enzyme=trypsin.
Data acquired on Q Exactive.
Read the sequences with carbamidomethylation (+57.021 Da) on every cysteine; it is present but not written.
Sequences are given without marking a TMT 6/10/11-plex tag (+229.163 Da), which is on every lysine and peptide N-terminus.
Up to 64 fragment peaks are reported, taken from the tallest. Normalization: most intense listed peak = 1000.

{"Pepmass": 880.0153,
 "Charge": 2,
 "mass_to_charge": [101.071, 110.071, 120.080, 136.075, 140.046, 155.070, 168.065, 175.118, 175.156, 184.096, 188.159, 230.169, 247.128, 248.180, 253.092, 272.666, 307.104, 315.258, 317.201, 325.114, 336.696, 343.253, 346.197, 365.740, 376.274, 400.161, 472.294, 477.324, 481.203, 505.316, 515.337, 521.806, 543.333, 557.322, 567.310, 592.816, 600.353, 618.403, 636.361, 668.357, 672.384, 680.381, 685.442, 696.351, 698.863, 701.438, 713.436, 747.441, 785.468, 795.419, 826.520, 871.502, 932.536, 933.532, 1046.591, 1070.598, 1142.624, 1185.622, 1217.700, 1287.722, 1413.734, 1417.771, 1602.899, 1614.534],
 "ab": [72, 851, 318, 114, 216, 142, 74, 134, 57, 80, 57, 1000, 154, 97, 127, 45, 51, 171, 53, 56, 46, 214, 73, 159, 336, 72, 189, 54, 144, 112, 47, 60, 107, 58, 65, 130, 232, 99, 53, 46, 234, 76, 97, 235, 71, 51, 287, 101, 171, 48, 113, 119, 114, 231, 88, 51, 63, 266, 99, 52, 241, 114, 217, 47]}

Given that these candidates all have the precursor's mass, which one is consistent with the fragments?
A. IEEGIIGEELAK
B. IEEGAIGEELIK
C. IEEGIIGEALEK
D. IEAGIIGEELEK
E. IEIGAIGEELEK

Answer: D
Match counts for b and y ions: 5 for A, 4 for B, 7 for C, 12 for D and 10 for E.

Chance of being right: 99%
Interpreted peaks: 230.17 = whole tag, 376.27 = y1, 713.44 = b5, 600.35 = b4, 343.25 = b1, 472.29 = b2, 315.26 = a1, 871.50 = p-NH3++, 826.52 = b6, 505.32 = y2, 543.33 = b3, 747.44 = y4, 618.40 = y3, 685.44 = a5, 1046.59 = y7, 1287.72 = y10, 515.34 = a3